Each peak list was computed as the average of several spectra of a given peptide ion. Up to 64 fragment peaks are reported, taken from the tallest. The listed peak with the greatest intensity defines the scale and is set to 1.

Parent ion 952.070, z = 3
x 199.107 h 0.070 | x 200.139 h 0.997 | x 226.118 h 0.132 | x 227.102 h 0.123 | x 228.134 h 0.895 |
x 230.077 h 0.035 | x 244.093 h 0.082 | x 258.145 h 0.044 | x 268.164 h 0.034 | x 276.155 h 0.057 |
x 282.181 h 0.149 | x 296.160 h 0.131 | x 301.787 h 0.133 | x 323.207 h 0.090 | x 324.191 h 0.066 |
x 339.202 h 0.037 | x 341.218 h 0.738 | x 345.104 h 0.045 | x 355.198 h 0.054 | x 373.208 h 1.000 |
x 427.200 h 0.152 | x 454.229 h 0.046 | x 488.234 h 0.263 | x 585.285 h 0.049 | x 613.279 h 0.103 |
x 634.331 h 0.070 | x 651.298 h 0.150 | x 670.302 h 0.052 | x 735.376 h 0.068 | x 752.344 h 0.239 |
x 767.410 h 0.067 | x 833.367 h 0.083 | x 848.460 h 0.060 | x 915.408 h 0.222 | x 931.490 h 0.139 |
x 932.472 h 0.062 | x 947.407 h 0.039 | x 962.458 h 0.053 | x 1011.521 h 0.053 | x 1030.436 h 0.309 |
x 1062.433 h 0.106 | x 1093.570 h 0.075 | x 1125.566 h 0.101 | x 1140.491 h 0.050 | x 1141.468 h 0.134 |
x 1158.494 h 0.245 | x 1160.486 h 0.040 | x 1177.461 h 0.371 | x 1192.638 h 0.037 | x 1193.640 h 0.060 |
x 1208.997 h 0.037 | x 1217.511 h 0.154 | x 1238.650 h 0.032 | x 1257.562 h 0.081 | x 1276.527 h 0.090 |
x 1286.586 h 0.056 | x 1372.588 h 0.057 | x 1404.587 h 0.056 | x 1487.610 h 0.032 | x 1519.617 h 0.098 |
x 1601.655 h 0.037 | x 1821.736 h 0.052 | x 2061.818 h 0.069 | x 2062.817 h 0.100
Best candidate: NLIPPTMWGY[Phospho]NDDVQDYTYDPEK
Assignment confidence: 75%
Lower-ranked matches: NLIPPT[Phospho]MWGYNDDVQDYTYDPEK - 25%
Positional isomers that this scan does not fully resolve.
Peak labels, taking the likeliest candidate:
x 199.107 h 0.070 ion internal PT | x 200.139 h 0.997 ion a2 | x 226.118 h 0.132 ion ? | x 227.102 h 0.123 ion internal PE | x 228.134 h 0.895 ion b2 |
x 230.077 h 0.035 ion internal ND | x 244.093 h 0.082 ion internal QD | x 258.145 h 0.044 ion y2-H2O | x 268.164 h 0.034 ion ? | x 276.155 h 0.057 ion y2 |
x 282.181 h 0.149 ion ? | x 296.160 h 0.131 ion internal PPT | x 301.787 h 0.133 ion ? | x 323.207 h 0.090 ion b3-H2O | x 324.191 h 0.066 ion b3-NH3 |
x 339.202 h 0.037 ion ? | x 341.218 h 0.738 ion b3 | x 345.104 h 0.045 ion internal NDD | x 355.198 h 0.054 ion y3-H2O | x 373.208 h 1.000 ion y3 |
x 427.200 h 0.152 ion internal PPTM | x 454.229 h 0.046 ion ? | x 488.234 h 0.263 ion y4 | x 585.285 h 0.049 ion ? | x 613.279 h 0.103 ion internal PPTMW |
x 634.331 h 0.070 ion ? | x 651.298 h 0.150 ion y5 | x 670.302 h 0.052 ion internal PPTMWG | x 735.376 h 0.068 ion ? | x 752.344 h 0.239 ion y6 |
x 767.410 h 0.067 ion b7 | x 833.367 h 0.083 ion ? | x 848.460 h 0.060 ion ? | x 915.408 h 0.222 ion y7 | x 931.490 h 0.139 ion ? |
x 932.472 h 0.062 ion ? | x 947.407 h 0.039 ion ? | x 962.458 h 0.053 ion ? | x 1011.521 h 0.053 ion ? | x 1030.436 h 0.309 ion y8 |
x 1062.433 h 0.106 ion ? | x 1093.570 h 0.075 ion ? | x 1125.566 h 0.101 ion ? | x 1140.491 h 0.050 ion y9-H2O | x 1141.468 h 0.134 ion y9-NH3 |
x 1158.494 h 0.245 ion y9 | x 1160.486 h 0.040 ion ? | x 1177.461 h 0.371 ion ? | x 1192.638 h 0.037 ion ? | x 1193.640 h 0.060 ion ? |
x 1208.997 h 0.037 ion ? | x 1217.511 h 0.154 ion ? | x 1238.650 h 0.032 ion ? | x 1257.562 h 0.081 ion y10 | x 1276.527 h 0.090 ion ? |
x 1286.586 h 0.056 ion ? | x 1372.588 h 0.057 ion y11 | x 1404.587 h 0.056 ion ? | x 1487.610 h 0.032 ion y12 | x 1519.617 h 0.098 ion ? |
x 1601.655 h 0.037 ion y13 | x 1821.736 h 0.052 ion ? | x 2061.818 h 0.069 ion ? | x 2062.817 h 0.100 ion ?

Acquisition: Origin (species): Escherichia coli. Fragmentation: HCD.